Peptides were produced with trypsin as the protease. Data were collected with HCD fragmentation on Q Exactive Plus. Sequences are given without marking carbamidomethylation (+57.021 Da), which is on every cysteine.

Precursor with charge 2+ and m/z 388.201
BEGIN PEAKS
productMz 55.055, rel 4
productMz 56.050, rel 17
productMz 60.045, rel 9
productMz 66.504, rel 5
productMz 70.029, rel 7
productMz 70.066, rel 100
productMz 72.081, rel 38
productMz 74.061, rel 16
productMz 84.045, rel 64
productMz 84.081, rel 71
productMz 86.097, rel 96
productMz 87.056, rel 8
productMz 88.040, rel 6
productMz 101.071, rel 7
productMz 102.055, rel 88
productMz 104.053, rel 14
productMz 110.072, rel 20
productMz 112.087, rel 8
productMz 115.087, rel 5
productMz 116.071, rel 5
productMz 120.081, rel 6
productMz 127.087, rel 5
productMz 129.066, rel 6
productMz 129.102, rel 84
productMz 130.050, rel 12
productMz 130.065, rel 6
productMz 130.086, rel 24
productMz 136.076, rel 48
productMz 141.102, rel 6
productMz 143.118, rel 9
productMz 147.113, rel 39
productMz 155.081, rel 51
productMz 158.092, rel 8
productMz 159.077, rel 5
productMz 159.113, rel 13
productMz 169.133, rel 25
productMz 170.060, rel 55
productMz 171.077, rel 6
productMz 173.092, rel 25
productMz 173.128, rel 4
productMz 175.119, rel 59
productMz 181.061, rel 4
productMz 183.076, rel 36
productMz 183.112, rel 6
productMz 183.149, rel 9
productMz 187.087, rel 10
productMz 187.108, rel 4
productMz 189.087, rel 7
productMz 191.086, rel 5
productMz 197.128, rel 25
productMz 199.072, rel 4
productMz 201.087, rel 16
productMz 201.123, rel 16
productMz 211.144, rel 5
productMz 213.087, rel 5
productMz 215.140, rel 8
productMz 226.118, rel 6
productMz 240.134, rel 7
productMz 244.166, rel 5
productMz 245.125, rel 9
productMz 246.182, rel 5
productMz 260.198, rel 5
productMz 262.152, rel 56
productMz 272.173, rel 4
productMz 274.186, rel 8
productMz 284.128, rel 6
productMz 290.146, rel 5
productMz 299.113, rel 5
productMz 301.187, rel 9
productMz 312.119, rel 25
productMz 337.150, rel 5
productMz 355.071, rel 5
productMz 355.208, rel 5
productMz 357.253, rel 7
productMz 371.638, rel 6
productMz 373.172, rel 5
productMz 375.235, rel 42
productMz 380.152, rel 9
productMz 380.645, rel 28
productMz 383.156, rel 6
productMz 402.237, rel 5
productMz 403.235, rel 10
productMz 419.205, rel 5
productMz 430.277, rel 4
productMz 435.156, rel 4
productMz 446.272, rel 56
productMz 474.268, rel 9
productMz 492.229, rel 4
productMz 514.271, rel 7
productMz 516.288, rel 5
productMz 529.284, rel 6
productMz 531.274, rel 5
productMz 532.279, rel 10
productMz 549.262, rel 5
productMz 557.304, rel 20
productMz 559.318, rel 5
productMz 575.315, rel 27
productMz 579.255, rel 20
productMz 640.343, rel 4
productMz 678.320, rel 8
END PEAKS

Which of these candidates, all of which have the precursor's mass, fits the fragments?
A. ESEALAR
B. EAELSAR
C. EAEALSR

EAEALSR, candidate C. Matched b and y fragment ions: 3 for A, 4 for B and 6 for C.

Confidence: confident
Peak annotations: immonium S at 60.045, immonium E-H2O at 84.045, immonium L/I at 86.097, a1 at 102.055, immonium R-NH3 at 112.087, y1-NH3 at 158.092, a2 at 173.092, y1 at 175.119, b2-H2O at 183.076, b2 at 201.087, y2-NH3 at 245.125, y2 at 262.152, b3-H2O at 312.119, y3 at 375.235, b4-H2O at 383.156, y4 at 446.272, y5-H2O at 557.304, y5 at 575.315